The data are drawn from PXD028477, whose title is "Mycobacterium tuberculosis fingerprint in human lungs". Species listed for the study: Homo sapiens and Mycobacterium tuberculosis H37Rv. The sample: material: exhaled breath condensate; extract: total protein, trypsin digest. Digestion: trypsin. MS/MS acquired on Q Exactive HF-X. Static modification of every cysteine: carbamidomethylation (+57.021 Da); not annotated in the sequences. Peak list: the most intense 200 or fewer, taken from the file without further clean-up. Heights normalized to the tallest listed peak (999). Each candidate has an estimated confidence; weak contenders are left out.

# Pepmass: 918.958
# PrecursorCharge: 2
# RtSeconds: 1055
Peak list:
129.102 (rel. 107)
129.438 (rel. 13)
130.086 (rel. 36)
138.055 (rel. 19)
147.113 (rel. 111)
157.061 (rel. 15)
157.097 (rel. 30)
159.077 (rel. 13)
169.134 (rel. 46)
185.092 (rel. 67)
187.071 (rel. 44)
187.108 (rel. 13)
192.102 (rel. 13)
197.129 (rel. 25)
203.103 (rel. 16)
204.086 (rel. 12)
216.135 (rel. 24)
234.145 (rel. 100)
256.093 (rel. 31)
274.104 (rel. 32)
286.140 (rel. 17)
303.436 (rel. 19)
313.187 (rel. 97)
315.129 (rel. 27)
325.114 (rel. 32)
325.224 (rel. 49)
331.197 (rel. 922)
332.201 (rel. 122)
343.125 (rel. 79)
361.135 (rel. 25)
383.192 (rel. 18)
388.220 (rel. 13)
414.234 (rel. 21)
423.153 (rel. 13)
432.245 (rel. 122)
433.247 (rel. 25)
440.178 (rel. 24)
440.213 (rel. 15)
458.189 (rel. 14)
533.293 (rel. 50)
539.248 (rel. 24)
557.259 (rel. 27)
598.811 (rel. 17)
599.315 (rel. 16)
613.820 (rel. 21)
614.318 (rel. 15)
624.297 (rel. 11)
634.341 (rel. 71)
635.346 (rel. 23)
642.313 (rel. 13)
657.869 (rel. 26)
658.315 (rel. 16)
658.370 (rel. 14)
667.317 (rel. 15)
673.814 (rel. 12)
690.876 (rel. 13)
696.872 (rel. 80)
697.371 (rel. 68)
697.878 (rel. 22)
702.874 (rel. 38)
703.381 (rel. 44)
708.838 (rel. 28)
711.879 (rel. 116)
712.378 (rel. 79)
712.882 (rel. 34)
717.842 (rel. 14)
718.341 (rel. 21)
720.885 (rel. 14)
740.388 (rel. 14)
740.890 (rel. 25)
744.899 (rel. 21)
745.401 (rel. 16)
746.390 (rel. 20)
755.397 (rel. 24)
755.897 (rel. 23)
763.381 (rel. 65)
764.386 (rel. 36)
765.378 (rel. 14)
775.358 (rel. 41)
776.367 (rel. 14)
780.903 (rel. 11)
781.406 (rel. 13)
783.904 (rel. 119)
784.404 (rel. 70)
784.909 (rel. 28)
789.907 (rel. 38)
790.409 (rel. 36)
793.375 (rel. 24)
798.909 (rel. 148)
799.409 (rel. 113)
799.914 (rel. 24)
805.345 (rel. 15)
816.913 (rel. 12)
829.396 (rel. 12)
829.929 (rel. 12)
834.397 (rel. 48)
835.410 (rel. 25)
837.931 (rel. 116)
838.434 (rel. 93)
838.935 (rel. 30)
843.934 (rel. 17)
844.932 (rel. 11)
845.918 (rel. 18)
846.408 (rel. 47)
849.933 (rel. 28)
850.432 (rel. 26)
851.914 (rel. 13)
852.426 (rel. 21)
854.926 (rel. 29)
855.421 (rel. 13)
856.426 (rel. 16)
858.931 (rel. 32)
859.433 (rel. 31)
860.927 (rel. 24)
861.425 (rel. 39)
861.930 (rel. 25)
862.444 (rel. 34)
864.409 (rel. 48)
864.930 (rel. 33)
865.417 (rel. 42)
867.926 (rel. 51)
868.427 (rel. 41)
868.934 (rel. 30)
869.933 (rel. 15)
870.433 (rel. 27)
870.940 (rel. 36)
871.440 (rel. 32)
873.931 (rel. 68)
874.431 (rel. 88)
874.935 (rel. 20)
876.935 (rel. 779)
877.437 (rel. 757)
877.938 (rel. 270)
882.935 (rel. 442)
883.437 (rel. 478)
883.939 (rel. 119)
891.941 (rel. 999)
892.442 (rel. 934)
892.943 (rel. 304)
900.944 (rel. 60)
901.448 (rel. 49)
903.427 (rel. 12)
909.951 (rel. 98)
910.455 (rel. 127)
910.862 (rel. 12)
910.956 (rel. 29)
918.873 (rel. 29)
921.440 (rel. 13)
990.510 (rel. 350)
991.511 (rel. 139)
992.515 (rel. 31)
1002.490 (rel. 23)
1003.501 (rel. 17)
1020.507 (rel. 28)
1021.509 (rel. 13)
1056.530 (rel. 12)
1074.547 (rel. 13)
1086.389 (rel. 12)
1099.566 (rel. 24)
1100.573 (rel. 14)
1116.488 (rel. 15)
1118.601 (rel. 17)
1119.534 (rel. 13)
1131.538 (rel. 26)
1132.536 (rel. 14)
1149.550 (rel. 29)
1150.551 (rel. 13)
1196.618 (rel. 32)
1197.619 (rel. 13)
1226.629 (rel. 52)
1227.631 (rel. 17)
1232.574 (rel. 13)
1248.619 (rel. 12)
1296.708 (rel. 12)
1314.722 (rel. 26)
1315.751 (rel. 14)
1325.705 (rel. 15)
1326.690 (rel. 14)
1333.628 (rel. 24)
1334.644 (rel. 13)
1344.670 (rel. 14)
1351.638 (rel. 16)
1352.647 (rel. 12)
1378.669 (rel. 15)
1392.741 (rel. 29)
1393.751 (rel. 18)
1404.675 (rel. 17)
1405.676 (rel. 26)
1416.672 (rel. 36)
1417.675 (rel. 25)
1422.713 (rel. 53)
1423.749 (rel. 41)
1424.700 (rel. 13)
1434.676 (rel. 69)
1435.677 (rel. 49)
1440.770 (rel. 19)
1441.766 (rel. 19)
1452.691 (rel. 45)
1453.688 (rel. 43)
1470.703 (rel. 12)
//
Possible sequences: {"ADSSPVK(+162.05)AGVETTTPSK": 0.90}
Elemental formula: C76H129N19O33
Matched intensity: 26%
Bonds covered: 14 of 16
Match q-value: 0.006
Matched peaks: 129.102 y1-H2O, 130.086 y1-NH3, 147.113 y1, 159.077 a2, 187.071 b2, 216.135 y2-H2O, 234.145 y2, 256.093 b3-H2O, 274.104 b3, 286.140 internal-GVE, 313.187 y3-H2O, 331.197 y3, 332.201 y3 13C, 343.125 b4-H2O, 361.135 b4, 414.234 y4-H2O, 432.245 y4, 433.247 y4 13C, 440.178 b5-H2O, 458.189 b5, 533.293 y5, 539.248 b6-H2O, 557.259 b6, 634.341 y6, 635.346 y6 13C, 763.381 y7, 764.386 y7 13C, 793.375 b15-H2O^2, 816.913 y15-H2O^2, 829.396 b7-H2O, 862.444 y8, 874.431 y16-H2O^2, 874.935 y16-H2O^2 13C, 909.951 parent-H2O^2, 910.455 parent-NH3^2, 910.956 parent-NH3^2 13C, 990.510 y10, 991.511 y10 13C, 992.515 y10 13C2, 1056.530 b10-H2O, 1405.676 b13